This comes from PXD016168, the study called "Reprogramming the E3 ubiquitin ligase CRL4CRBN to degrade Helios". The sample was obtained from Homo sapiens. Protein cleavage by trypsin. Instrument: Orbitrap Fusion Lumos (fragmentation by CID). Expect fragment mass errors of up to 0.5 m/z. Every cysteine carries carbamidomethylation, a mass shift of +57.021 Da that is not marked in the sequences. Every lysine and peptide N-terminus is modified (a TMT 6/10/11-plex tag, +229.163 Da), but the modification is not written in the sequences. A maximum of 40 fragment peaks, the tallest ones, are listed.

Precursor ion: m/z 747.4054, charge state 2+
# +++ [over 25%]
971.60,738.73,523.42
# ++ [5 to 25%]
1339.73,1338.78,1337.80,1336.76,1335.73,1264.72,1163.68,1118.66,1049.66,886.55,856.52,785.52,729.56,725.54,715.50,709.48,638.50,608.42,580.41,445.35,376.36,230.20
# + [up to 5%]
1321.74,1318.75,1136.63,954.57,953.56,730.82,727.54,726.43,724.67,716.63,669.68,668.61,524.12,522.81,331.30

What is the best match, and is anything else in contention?
TNYTFDFK [secure]

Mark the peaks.
b1: 331.30
y1: 376.36
b2: 445.35
y2: 523.42
a3: 580.41
b3: 608.42
y3: 638.50
b4: 709.48
prec-H2O 2+: 738.73
y4: 785.52
b5: 856.52
y5: 886.55
b6-H2O: 953.56
b6-NH3: 954.57
b6: 971.60
y6: 1049.66
b7: 1118.66
y7: 1163.68